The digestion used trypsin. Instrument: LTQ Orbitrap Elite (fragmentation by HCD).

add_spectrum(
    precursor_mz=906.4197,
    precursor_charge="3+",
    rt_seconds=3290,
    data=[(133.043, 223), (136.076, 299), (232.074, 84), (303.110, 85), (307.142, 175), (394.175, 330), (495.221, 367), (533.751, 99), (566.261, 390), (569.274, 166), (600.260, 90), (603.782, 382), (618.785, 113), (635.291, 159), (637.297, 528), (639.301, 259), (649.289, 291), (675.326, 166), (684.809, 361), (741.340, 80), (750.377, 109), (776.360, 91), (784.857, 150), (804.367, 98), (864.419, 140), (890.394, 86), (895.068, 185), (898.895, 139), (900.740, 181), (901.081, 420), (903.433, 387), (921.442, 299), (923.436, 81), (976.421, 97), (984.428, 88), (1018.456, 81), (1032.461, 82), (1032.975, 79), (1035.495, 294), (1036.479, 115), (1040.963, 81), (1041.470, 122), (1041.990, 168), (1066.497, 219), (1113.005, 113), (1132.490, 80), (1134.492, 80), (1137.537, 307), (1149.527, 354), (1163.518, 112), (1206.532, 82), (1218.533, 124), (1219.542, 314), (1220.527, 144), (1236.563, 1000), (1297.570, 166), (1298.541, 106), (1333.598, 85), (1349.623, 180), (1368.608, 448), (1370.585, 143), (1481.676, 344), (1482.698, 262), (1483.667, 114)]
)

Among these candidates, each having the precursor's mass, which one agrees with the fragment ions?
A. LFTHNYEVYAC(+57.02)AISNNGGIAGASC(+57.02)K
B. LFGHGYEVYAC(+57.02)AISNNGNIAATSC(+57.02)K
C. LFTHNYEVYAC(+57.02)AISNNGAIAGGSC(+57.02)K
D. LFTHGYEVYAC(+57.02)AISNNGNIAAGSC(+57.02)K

Option B: LFGHGYEVYAC(+57.02)AISNNGNIAATSC(+57.02)K. The b and y ion matches total 3 for A, 30 for B, 3 for C and 3 for D.

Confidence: 99%
Ion assignments: 133.04 -> immonium C(cam); 136.08 -> immonium Y; 232.07 -> int AC(+57.02); 303.11 -> int AC(+57.02)A; 307.14 -> y2; 394.18 -> y3; 495.22 -> y4; 533.75 -> b9²⁺; 566.26 -> y5; 569.27 -> b10²⁺; 618.79 -> y12²⁺; 637.30 -> y6; 649.29 -> b11²⁺; 675.33 -> b6; 684.81 -> b12²⁺; 741.34 -> b13²⁺; 750.38 -> y7; 784.86 -> b14²⁺; 804.37 -> b7; 864.42 -> y8; 890.39 -> b16-NH3²⁺; 898.90 -> b16²⁺; 900.74 -> precursor-NH3³⁺; 901.08 -> precursor-NH3³⁺ isotope; 903.43 -> b8; 921.44 -> y9; 984.43 -> b18²⁺; 1018.46 -> y10-NH3; 1032.46 -> b19-NH3²⁺; 1035.50 -> y10; 1040.96 -> b19²⁺; 1041.47 -> b19²⁺ isotope; 1066.50 -> b9; 1132.49 -> y11-NH3; 1137.54 -> b10; 1149.53 -> y11; 1218.53 -> y12-H2O; 1219.54 -> y12-NH3; 1220.53 -> y23-NH3²⁺; 1236.56 -> y12; 1297.57 -> b11; 1349.62 -> y13; 1368.61 -> b12; 1481.68 -> b13